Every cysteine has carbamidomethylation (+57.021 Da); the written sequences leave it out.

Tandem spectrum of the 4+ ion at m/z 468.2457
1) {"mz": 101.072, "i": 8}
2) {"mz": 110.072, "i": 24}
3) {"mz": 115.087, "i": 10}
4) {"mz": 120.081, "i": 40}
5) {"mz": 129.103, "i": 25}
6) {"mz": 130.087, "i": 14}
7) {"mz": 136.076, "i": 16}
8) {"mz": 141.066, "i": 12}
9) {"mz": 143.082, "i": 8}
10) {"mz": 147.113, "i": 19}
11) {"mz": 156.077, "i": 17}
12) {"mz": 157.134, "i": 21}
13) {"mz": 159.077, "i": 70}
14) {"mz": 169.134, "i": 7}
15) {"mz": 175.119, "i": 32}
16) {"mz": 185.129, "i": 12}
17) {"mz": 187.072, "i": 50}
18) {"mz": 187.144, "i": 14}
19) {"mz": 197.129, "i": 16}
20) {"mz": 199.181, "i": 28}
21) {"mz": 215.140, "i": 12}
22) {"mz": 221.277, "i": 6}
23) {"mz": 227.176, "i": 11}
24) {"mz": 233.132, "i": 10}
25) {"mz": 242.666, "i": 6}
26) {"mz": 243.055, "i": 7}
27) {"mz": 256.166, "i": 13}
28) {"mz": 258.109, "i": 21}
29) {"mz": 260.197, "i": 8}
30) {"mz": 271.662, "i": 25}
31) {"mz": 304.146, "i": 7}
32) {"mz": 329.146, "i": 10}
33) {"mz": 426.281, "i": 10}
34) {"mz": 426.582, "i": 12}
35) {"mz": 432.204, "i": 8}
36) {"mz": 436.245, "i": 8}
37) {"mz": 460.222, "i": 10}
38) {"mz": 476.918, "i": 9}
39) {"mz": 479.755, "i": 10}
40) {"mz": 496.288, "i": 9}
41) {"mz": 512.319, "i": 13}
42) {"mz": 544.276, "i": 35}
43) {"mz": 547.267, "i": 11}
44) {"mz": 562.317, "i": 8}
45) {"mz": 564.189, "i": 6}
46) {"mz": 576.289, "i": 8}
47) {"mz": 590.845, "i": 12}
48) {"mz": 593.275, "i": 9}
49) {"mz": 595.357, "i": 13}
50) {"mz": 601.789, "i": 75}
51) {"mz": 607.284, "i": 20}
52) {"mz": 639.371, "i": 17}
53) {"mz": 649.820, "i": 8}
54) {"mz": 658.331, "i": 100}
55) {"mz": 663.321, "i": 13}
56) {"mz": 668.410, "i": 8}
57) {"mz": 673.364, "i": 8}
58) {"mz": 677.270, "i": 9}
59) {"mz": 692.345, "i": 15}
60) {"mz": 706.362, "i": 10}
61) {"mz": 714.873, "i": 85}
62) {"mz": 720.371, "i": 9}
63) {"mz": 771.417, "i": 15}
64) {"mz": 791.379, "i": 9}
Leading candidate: DAAAILLDEQNKRPCR (99%)
Modifications: only the fixed ones; Molecular formula: C77H132N26O26S; Mass error: +0.5 ppm; Protein match: Zinc finger matrin-type protein 5 (ZMAT5, Q9UDW3); Protein positions: 43-58
What each peak is: immonium Q at 101.072, internal AA-28 at 115.087, internal AA at 143.082, internal AI-28 at 157.134, a2 at 159.077, y1 at 175.119, internal AI at 185.129, b2 at 187.072, internal IL-28 at 199.181, internal IL at 227.176, internal AAI at 256.166, b3 at 258.109, b4 at 329.146, y3 at 432.204, y11^3 at 476.918, y7^2 at 479.755, y8^2 at 544.276, y9-17^2 at 593.275, y9^2 at 601.789, y10-17^2 at 649.820, y10^2 at 658.331, y11-17^2 at 706.362, y11^2 at 714.873, y12^2 at 771.417

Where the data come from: Species: Homo sapiens. Cleaved with trypsin. Fragmentation was carried out by HCD.